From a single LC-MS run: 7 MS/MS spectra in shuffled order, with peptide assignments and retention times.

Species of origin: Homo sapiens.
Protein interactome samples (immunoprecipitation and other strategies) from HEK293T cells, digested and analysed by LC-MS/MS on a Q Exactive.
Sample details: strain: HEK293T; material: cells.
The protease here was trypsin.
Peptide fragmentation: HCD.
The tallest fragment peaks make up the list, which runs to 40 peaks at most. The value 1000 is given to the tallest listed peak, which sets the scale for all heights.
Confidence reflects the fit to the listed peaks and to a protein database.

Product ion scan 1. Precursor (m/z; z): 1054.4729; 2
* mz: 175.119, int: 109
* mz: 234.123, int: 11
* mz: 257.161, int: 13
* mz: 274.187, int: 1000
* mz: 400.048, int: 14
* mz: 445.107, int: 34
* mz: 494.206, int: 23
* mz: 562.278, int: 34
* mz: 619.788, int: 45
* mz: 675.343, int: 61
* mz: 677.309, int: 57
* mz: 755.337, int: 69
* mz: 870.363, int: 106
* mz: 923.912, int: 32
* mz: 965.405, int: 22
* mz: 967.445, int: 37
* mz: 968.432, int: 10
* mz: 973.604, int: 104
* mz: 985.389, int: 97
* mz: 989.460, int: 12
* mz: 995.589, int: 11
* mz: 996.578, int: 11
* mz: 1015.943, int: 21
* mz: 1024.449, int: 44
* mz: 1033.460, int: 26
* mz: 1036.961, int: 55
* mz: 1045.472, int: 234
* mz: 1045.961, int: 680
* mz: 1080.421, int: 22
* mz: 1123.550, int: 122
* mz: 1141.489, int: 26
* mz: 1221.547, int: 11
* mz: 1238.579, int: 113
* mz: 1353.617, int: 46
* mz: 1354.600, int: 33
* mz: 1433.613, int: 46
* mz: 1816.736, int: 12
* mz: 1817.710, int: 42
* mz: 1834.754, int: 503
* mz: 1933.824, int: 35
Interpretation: NFSYKDDDRYEQASDVR
Probability correct: 99%
Assignments:
* mz: 175.119, int: 109 (y1)
* mz: 234.123, int: 11 (a2)
* mz: 257.161, int: 13 (y2-NH3)
* mz: 274.187, int: 1000 (y2)
* mz: 400.048, int: 14 (none)
* mz: 445.107, int: 34 (none)
* mz: 494.206, int: 23 (b4-H2O)
* mz: 562.278, int: 34 (y9 2+)
* mz: 619.788, int: 45 (y10 2+)
* mz: 675.343, int: 61 (y6)
* mz: 677.309, int: 57 (y11 2+)
* mz: 755.337, int: 69 (b6)
* mz: 870.363, int: 106 (b7)
* mz: 923.912, int: 32 (y15 2+)
* mz: 965.405, int: 22 (none)
* mz: 967.445, int: 37 (y8)
* mz: 968.432, int: 10 (none)
* mz: 973.604, int: 104 (none)
* mz: 985.389, int: 97 (b8)
* mz: 989.460, int: 12 (none)
* mz: 995.589, int: 11 (none)
* mz: 996.578, int: 11 (none)
* mz: 1015.943, int: 21 (none)
* mz: 1024.449, int: 44 (none)
* mz: 1033.460, int: 26 (none)
* mz: 1036.961, int: 55 (none)
* mz: 1045.472, int: 234 (precursor-H2O 2+)
* mz: 1045.961, int: 680 (precursor-NH3 2+)
* mz: 1080.421, int: 22 (none)
* mz: 1123.550, int: 122 (y9)
* mz: 1141.489, int: 26 (b9)
* mz: 1221.547, int: 11 (y10-NH3)
* mz: 1238.579, int: 113 (y10)
* mz: 1353.617, int: 46 (y11)
* mz: 1354.600, int: 33 (none)
* mz: 1433.613, int: 46 (b11)
* mz: 1816.736, int: 12 (b15-H2O)
* mz: 1817.710, int: 42 (b15-NH3)
* mz: 1834.754, int: 503 (b15)
* mz: 1933.824, int: 35 (b16)
Elution time: 50.3 minutes

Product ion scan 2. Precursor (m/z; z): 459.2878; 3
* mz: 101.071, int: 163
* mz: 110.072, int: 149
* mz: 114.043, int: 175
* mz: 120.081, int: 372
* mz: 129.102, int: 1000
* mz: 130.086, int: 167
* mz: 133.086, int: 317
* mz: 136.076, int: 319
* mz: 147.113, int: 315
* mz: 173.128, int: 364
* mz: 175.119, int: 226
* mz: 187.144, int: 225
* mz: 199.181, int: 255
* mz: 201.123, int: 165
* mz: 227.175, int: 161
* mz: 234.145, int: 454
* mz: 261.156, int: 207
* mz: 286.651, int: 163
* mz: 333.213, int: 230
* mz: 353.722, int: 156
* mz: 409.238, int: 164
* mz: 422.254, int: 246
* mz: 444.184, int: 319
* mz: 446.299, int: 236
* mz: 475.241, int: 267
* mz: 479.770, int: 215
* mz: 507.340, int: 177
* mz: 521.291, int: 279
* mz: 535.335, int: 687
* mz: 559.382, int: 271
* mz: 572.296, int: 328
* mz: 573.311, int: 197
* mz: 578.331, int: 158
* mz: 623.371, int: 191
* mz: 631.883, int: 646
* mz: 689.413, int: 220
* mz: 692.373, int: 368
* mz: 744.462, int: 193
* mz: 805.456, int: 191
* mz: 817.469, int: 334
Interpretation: LPRPAPGQLLVSK
Probability correct: 99%
Assignments:
* mz: 101.071, int: 163 (Imm-Q)
* mz: 110.072, int: 149 (none)
* mz: 114.043, int: 175 (none)
* mz: 120.081, int: 372 (none)
* mz: 129.102, int: 1000 (y1-H2O)
* mz: 130.086, int: 167 (y1-NH3)
* mz: 133.086, int: 317 (none)
* mz: 136.076, int: 319 (none)
* mz: 147.113, int: 315 (y1)
* mz: 173.128, int: 364 (none)
* mz: 175.119, int: 226 (b3-H2O 2+)
* mz: 187.144, int: 225 (none)
* mz: 199.181, int: 255 (none)
* mz: 201.123, int: 165 (none)
* mz: 227.175, int: 161 (none)
* mz: 234.145, int: 454 (y2)
* mz: 261.156, int: 207 (none)
* mz: 286.651, int: 163 (none)
* mz: 333.213, int: 230 (y3)
* mz: 353.722, int: 156 (none)
* mz: 409.238, int: 164 (b8 2+)
* mz: 422.254, int: 246 (int. PRPA)
* mz: 444.184, int: 319 (none)
* mz: 446.299, int: 236 (y4)
* mz: 475.241, int: 267 (none)
* mz: 479.770, int: 215 (none)
* mz: 507.340, int: 177 (a5)
* mz: 521.291, int: 279 (none)
* mz: 535.335, int: 687 (b5)
* mz: 559.382, int: 271 (y5)
* mz: 572.296, int: 328 (none)
* mz: 573.311, int: 197 (none)
* mz: 578.331, int: 158 (none)
* mz: 623.371, int: 191 (y12-NH3 2+)
* mz: 631.883, int: 646 (y12 2+)
* mz: 689.413, int: 220 (b7)
* mz: 692.373, int: 368 (none)
* mz: 744.462, int: 193 (y7)
* mz: 805.456, int: 191 (none)
* mz: 817.469, int: 334 (b8)
Elution time: 74.0 minutes

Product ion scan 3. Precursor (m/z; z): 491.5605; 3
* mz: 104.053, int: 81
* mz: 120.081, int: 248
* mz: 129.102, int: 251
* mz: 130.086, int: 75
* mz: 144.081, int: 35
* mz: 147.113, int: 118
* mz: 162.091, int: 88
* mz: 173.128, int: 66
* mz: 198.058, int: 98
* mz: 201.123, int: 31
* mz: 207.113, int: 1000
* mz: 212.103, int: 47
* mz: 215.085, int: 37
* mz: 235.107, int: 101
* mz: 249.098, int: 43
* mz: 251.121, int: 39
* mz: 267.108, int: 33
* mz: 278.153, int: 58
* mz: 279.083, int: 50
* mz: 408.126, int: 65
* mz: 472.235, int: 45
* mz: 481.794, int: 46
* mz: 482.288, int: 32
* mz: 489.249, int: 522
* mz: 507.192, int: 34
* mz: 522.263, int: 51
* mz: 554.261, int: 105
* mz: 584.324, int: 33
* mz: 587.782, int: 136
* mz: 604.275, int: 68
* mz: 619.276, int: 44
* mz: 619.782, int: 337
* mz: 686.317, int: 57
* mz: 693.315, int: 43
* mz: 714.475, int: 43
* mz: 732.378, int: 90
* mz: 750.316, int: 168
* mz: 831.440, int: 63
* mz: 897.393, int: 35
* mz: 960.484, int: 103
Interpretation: SFMM[+15.9949]EVKDPNMK
Probability correct: 95%
Assignments:
* mz: 104.053, int: 81 (Imm-M)
* mz: 120.081, int: 248 (Imm-F)
* mz: 129.102, int: 251 (y1-H2O)
* mz: 130.086, int: 75 (y1-NH3)
* mz: 144.081, int: 35 (none)
* mz: 147.113, int: 118 (y1)
* mz: 162.091, int: 88 (none)
* mz: 173.128, int: 66 (none)
* mz: 198.058, int: 98 (none)
* mz: 201.123, int: 31 (none)
* mz: 207.113, int: 1000 (a2)
* mz: 212.103, int: 47 (int. PN)
* mz: 215.085, int: 37 (none)
* mz: 235.107, int: 101 (b2)
* mz: 249.098, int: 43 (none)
* mz: 251.121, int: 39 (none)
* mz: 267.108, int: 33 (none)
* mz: 278.153, int: 58 (y2)
* mz: 279.083, int: 50 (int. MM[+15.9949])
* mz: 408.126, int: 65 (int. MM[+15.9949]E)
* mz: 472.235, int: 45 (y8-NH3 2+)
* mz: 481.794, int: 46 (none)
* mz: 482.288, int: 32 (none)
* mz: 489.249, int: 522 (y4)
* mz: 507.192, int: 34 (int. MM[+15.9949]EV)
* mz: 522.263, int: 51 (y9-CH4SO 2+)
* mz: 554.261, int: 105 (y9 2+)
* mz: 584.324, int: 33 (none)
* mz: 587.782, int: 136 (y10-CH4SO 2+)
* mz: 604.275, int: 68 (y5)
* mz: 619.276, int: 44 (none)
* mz: 619.782, int: 337 (y10 2+)
* mz: 686.317, int: 57 (none)
* mz: 693.315, int: 43 (y11 2+)
* mz: 714.475, int: 43 (none)
* mz: 732.378, int: 90 (y6)
* mz: 750.316, int: 168 (none)
* mz: 831.440, int: 63 (y7)
* mz: 897.393, int: 35 (none)
* mz: 960.484, int: 103 (y8)
Elution time: 61.3 minutes

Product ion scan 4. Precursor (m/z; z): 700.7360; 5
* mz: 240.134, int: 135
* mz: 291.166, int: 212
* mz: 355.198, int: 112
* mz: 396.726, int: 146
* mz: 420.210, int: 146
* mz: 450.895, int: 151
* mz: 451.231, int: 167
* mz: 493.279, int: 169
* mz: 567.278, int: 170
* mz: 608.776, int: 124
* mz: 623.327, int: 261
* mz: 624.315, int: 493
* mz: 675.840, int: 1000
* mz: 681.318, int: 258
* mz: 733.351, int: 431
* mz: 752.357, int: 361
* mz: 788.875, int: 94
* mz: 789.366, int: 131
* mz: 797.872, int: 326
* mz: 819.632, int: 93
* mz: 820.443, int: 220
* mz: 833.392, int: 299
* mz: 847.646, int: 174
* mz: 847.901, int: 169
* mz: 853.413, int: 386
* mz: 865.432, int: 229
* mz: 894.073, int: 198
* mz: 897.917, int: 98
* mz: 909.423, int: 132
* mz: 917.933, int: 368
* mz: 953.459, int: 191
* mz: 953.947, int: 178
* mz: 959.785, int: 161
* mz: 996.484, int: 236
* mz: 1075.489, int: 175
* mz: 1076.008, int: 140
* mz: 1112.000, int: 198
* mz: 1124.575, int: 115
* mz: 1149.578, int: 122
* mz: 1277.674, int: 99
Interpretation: ILEHMPVSNQKPDTDEAEDPEKMLANFESGK
Probability correct: 99%
Assignments:
* mz: 240.134, int: 135 (none)
* mz: 291.166, int: 212 (y3)
* mz: 355.198, int: 112 (int. PEK)
* mz: 396.726, int: 146 (none)
* mz: 420.210, int: 146 (y4)
* mz: 450.895, int: 151 (y12 3+)
* mz: 451.231, int: 167 (y12 3+ isotope)
* mz: 493.279, int: 169 (b4)
* mz: 567.278, int: 170 (y5)
* mz: 608.776, int: 124 (none)
* mz: 623.327, int: 261 (none)
* mz: 624.315, int: 493 (b5)
* mz: 675.840, int: 1000 (y12 2+)
* mz: 681.318, int: 258 (y6)
* mz: 733.351, int: 431 (y13 2+)
* mz: 752.357, int: 361 (y7)
* mz: 788.875, int: 94 (y14-H2O 2+)
* mz: 789.366, int: 131 (y14-NH3 2+)
* mz: 797.872, int: 326 (y14 2+)
* mz: 819.632, int: 93 (none)
* mz: 820.443, int: 220 (b7)
* mz: 833.392, int: 299 (y15 2+)
* mz: 847.646, int: 174 (none)
* mz: 847.901, int: 169 (none)
* mz: 853.413, int: 386 (b15 2+)
* mz: 865.432, int: 229 (y8)
* mz: 894.073, int: 198 (y24 3+)
* mz: 897.917, int: 98 (y16 2+)
* mz: 909.423, int: 132 (b16-NH3 2+)
* mz: 917.933, int: 368 (b16 2+)
* mz: 953.459, int: 191 (b17 2+)
* mz: 953.947, int: 178 (none)
* mz: 959.785, int: 161 (none)
* mz: 996.484, int: 236 (y9)
* mz: 1075.489, int: 175 (b19 2+)
* mz: 1076.008, int: 140 (none)
* mz: 1112.000, int: 198 (y20 2+)
* mz: 1124.575, int: 115 (y10)
* mz: 1149.578, int: 122 (b10)
* mz: 1277.674, int: 99 (b11)
Elution time: 115.0 minutes

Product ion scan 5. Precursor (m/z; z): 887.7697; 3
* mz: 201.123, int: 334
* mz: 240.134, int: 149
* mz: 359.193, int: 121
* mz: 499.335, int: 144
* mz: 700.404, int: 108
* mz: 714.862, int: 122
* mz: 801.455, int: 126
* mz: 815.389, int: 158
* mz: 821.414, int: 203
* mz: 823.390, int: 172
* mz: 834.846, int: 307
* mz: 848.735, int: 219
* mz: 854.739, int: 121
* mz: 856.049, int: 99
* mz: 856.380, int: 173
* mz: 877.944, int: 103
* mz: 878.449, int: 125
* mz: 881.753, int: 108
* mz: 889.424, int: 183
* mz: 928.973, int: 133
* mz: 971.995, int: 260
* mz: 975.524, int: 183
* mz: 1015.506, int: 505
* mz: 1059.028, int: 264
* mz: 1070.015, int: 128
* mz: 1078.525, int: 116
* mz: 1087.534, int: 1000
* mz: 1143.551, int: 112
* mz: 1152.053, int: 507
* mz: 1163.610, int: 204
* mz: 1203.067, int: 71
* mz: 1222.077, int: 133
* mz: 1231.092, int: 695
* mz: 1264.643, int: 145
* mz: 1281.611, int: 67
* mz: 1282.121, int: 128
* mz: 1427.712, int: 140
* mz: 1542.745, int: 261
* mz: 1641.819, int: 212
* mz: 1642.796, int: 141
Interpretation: VTGTEGSSSTLVDYTSTSSTGGSPVRK
Probability correct: 99%
Assignments:
* mz: 201.123, int: 334 (b2)
* mz: 240.134, int: 149 (b3-H2O)
* mz: 359.193, int: 121 (b4)
* mz: 499.335, int: 144 (y4)
* mz: 700.404, int: 108 (y7)
* mz: 714.862, int: 122 (none)
* mz: 801.455, int: 126 (y8)
* mz: 815.389, int: 158 (none)
* mz: 821.414, int: 203 (y16 2+)
* mz: 823.390, int: 172 (none)
* mz: 834.846, int: 307 (none)
* mz: 848.735, int: 219 (none)
* mz: 854.739, int: 121 (y26 3+)
* mz: 856.049, int: 99 (none)
* mz: 856.380, int: 173 (none)
* mz: 877.944, int: 103 (y17 2+)
* mz: 878.449, int: 125 (y17 2+ isotope)
* mz: 881.753, int: 108 (precursor-H2O 3+)
* mz: 889.424, int: 183 (none)
* mz: 928.973, int: 133 (none)
* mz: 971.995, int: 260 (y19 2+)
* mz: 975.524, int: 183 (y10)
* mz: 1015.506, int: 505 (y20 2+)
* mz: 1059.028, int: 264 (y21 2+)
* mz: 1070.015, int: 128 (none)
* mz: 1078.525, int: 116 (y22-H2O 2+)
* mz: 1087.534, int: 1000 (y22 2+)
* mz: 1143.551, int: 112 (y23-NH3 2+)
* mz: 1152.053, int: 507 (y23 2+)
* mz: 1163.610, int: 204 (y12)
* mz: 1203.067, int: 71 (none)
* mz: 1222.077, int: 133 (y25-H2O 2+)
* mz: 1231.092, int: 695 (y25 2+)
* mz: 1264.643, int: 145 (y13)
* mz: 1281.611, int: 67 (y26 2+)
* mz: 1282.121, int: 128 (y26 2+ isotope)
* mz: 1427.712, int: 140 (y14)
* mz: 1542.745, int: 261 (y15)
* mz: 1641.819, int: 212 (y16)
* mz: 1642.796, int: 141 (none)
Elution time: 65.4 minutes

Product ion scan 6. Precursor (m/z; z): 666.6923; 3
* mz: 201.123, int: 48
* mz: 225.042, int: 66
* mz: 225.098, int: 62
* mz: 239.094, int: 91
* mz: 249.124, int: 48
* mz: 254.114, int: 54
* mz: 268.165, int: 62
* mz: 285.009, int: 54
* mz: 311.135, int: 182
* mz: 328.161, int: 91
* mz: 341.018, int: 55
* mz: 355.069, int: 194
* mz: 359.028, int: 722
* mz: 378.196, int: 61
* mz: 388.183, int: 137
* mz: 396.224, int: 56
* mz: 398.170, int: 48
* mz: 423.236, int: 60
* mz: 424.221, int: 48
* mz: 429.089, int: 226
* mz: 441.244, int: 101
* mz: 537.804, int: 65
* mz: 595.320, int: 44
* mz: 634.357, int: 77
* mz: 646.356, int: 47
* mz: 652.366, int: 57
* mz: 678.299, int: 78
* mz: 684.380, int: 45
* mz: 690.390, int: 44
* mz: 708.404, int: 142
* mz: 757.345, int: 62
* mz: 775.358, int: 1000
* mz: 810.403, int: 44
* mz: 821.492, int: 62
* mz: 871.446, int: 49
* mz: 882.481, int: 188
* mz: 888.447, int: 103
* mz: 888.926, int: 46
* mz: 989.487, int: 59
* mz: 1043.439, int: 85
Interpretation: QAQIPGLLSTTLPGQDSGSK
Probability correct: 99%
Assignments:
* mz: 201.123, int: 48 (int. LS)
* mz: 225.042, int: 66 (none)
* mz: 225.098, int: 62 (none)
* mz: 239.094, int: 91 (none)
* mz: 249.124, int: 48 (none)
* mz: 254.114, int: 54 (none)
* mz: 268.165, int: 62 (int. IPG)
* mz: 285.009, int: 54 (none)
* mz: 311.135, int: 182 (b3-NH3)
* mz: 328.161, int: 91 (b3)
* mz: 341.018, int: 55 (none)
* mz: 355.069, int: 194 (none)
* mz: 359.028, int: 722 (none)
* mz: 378.196, int: 61 (y4)
* mz: 388.183, int: 137 (y8 2+)
* mz: 396.224, int: 56 (int. QIPG)
* mz: 398.170, int: 48 (int. PGQD)
* mz: 423.236, int: 60 (b4-H2O)
* mz: 424.221, int: 48 (b4-NH3)
* mz: 429.089, int: 226 (none)
* mz: 441.244, int: 101 (b4)
* mz: 537.804, int: 65 (none)
* mz: 595.320, int: 44 (b6)
* mz: 634.357, int: 77 (none)
* mz: 646.356, int: 47 (none)
* mz: 652.366, int: 57 (none)
* mz: 678.299, int: 78 (y7)
* mz: 684.380, int: 45 (none)
* mz: 690.390, int: 44 (b7-H2O)
* mz: 708.404, int: 142 (b7)
* mz: 757.345, int: 62 (y8-H2O)
* mz: 775.358, int: 1000 (y8)
* mz: 810.403, int: 44 (none)
* mz: 821.492, int: 62 (b8)
* mz: 871.446, int: 49 (none)
* mz: 882.481, int: 188 (none)
* mz: 888.447, int: 103 (y9)
* mz: 888.926, int: 46 (none)
* mz: 989.487, int: 59 (y10)
* mz: 1043.439, int: 85 (none)
Elution time: 114.3 minutes

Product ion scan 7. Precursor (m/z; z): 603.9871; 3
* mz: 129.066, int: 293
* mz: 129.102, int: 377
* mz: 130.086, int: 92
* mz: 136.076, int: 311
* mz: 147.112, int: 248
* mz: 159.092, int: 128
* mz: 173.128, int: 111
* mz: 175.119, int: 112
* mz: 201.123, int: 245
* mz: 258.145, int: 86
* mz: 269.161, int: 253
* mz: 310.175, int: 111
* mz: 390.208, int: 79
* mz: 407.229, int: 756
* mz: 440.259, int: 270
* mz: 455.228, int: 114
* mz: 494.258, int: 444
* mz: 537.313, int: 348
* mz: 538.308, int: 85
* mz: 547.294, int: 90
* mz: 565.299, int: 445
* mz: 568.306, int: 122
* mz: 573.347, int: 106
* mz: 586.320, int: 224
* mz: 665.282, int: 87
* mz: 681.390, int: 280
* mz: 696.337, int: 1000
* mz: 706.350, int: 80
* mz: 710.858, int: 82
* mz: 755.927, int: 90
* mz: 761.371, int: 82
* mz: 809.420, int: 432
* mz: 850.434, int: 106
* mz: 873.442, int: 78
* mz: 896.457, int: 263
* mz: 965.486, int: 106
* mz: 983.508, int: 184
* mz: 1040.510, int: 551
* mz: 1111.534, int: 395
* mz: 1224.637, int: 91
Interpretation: GASGTVLLAGSSLMASPYK
Probability correct: 99%
Assignments:
* mz: 129.066, int: 293 (b2)
* mz: 129.102, int: 377 (y1-H2O)
* mz: 130.086, int: 92 (y1-NH3)
* mz: 136.076, int: 311 (Imm-Y)
* mz: 147.112, int: 248 (y1)
* mz: 159.092, int: 128 (none)
* mz: 173.128, int: 111 (int. TV-CO)
* mz: 175.119, int: 112 (none)
* mz: 201.123, int: 245 (int. TV)
* mz: 258.145, int: 86 (int. GTV)
* mz: 269.161, int: 253 (none)
* mz: 310.175, int: 111 (y2)
* mz: 390.208, int: 79 (y3-NH3)
* mz: 407.229, int: 756 (y3)
* mz: 440.259, int: 270 (none)
* mz: 455.228, int: 114 (b6-H2O)
* mz: 494.258, int: 444 (y4)
* mz: 537.313, int: 348 (none)
* mz: 538.308, int: 85 (none)
* mz: 547.294, int: 90 (y5-H2O)
* mz: 565.299, int: 445 (y5)
* mz: 568.306, int: 122 (b7-H2O)
* mz: 573.347, int: 106 (none)
* mz: 586.320, int: 224 (b7)
* mz: 665.282, int: 87 (none)
* mz: 681.390, int: 280 (b8-H2O)
* mz: 696.337, int: 1000 (y6)
* mz: 706.350, int: 80 (none)
* mz: 710.858, int: 82 (none)
* mz: 755.927, int: 90 (none)
* mz: 761.371, int: 82 (none)
* mz: 809.420, int: 432 (y7)
* mz: 850.434, int: 106 (none)
* mz: 873.442, int: 78 (none)
* mz: 896.457, int: 263 (y8)
* mz: 965.486, int: 106 (y9-H2O)
* mz: 983.508, int: 184 (b12-H2O)
* mz: 1040.510, int: 551 (y10)
* mz: 1111.534, int: 395 (y11)
* mz: 1224.637, int: 91 (y12)
Elution time: 117.2 minutes